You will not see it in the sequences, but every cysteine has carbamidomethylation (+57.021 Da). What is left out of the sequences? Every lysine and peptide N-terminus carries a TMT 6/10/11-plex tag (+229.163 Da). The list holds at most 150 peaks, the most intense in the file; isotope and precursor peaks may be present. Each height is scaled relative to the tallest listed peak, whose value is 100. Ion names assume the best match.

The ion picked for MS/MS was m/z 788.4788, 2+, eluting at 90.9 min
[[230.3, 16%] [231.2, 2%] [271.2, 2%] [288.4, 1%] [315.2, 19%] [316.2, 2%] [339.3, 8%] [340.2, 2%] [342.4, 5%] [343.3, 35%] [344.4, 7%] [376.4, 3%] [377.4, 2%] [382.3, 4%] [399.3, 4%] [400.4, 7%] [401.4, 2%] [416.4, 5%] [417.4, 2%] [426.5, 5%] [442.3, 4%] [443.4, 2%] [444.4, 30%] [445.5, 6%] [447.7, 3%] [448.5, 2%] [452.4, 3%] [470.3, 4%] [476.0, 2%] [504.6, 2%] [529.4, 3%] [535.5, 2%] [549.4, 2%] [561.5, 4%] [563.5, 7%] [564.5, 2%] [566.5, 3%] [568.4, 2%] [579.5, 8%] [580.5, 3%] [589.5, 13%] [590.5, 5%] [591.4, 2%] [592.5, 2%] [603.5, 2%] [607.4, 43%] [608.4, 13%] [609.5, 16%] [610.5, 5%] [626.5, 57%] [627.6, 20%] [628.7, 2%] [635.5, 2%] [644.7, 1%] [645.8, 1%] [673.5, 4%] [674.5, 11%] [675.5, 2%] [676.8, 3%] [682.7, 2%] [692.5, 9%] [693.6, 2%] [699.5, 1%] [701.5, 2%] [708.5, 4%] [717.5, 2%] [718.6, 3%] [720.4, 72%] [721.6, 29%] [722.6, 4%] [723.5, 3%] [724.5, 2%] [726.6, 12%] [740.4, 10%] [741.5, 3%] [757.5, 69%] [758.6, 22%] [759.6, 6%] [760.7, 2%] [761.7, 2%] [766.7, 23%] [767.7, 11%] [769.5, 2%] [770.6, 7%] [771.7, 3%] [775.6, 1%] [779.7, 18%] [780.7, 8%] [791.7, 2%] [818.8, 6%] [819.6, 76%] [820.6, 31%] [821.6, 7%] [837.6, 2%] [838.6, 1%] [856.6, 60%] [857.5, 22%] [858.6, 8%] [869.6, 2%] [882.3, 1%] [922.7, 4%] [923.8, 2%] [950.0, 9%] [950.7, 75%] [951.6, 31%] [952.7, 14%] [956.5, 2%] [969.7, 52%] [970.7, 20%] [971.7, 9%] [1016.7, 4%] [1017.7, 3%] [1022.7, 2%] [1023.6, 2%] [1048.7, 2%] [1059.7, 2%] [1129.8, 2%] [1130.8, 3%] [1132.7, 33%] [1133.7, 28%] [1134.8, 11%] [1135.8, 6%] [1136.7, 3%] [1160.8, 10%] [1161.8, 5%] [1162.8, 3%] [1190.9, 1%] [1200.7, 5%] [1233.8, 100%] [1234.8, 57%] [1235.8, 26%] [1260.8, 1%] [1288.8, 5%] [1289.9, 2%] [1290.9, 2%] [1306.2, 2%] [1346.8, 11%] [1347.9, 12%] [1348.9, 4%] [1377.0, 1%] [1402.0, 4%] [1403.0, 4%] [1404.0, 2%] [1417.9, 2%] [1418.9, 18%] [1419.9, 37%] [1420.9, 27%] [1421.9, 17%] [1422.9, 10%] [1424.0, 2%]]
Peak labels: 529.4 -> y4, 626.5 -> y5 +P, 757.5 -> y6 +M, 856.6 -> y7 +V, 969.7 -> y8 +L, 1132.7 -> y9 +Y, 1233.8 -> y10 +T, 343.3 -> b1 +I, 444.4 -> b2 +T, 607.4 -> b3 +Y, 720.4 -> b4 +L, 819.6 -> b5 +V, 950.7 -> b6 +M, 1160.8 -> b8 +PI, 1288.8 -> b9 +Q, 1402.0 -> b10 +L, 271.2 -> y2-NH3, 399.3 -> y3-NH3, 609.5 -> y5-NH3, 426.5 -> b2-H2O, 589.5 -> b3-H2O, 315.2 -> a1, 579.5 -> a3, 692.5 -> a4, 779.7 -> precursor-H2O++, 445.5 -> b2 iso1, 590.5 -> b3-H2O iso1, 608.4 -> b3 iso1, 610.5 -> y5-NH3 iso1, 627.6 -> y5 iso1, 721.6 -> b4 iso1, 758.6 -> y6 iso1, 820.6 -> b5 iso1, 857.5 -> y7 iso1, 951.6 -> b6 iso1, 970.7 -> y8 iso1, 1133.7 -> y9 iso1, 1161.8 -> b8 iso1, 1234.8 -> y10 iso1, 1289.9 -> b9 iso1
Sequence: ITYLVMPIQLR
Chance of being right: 99%
Modifications: only the fixed ones; Molecular formula: C71[13C]4H127N16[15N]O17S; Theoretical neutral mass: 1574.9421 Da; Intensity explained: 67%; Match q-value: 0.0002; Precursor neutral mass: 1574.943 Da

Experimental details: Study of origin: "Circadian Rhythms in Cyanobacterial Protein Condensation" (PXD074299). Derived from Synechococcus elongatus PCC 7942 = FACHB-805. The sample: strain: PCC 7942; time: dusk; extract: insoluble pellet fraction. Proteins were proteolysed with trypsin. These are CID spectra acquired on Orbitrap Fusion Lumos. Fragment m/z values are accurate only to about 0.5.